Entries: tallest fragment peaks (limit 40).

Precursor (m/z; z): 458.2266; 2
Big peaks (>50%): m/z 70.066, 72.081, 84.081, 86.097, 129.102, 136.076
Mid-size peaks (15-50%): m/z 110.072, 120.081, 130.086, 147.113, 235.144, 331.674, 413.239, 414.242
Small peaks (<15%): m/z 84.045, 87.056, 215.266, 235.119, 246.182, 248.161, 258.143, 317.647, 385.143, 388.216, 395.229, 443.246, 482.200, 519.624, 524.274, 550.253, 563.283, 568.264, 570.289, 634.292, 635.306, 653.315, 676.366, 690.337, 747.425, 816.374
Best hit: VYEEFTK
Conf.: 99%
PTMs: none; Elemental formula: C43H62N8O14; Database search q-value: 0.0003; From protein: Integrator complex subunit 4 (Ints4, Q8CIM8); Observed mass: 914.439 Da; Order not fixed by the main ion series: none
Interpreted peaks: {"129.10": "y1-H2O", "72.08": "immonium V", "136.08": "immonium Y", "84.08": "immonium K-NH3", "147.11": "y1", "120.08": "immonium F", "130.09": "y1-NH3", "235.14": "a2", "653.32": "y5", "84.05": "immonium E-H2O", "248.16": "y2", "395.23": "y3", "816.37": "y6", "524.27": "y4", "635.31": "y5-H2O"}

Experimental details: Biological source: Mus musculus. Sample conditions: material: nuclear extract; extract: GFP-trap immunoprecipitate. Digest: trypsin. Instrument: Q Exactive HF-X; fragmentation: HCD.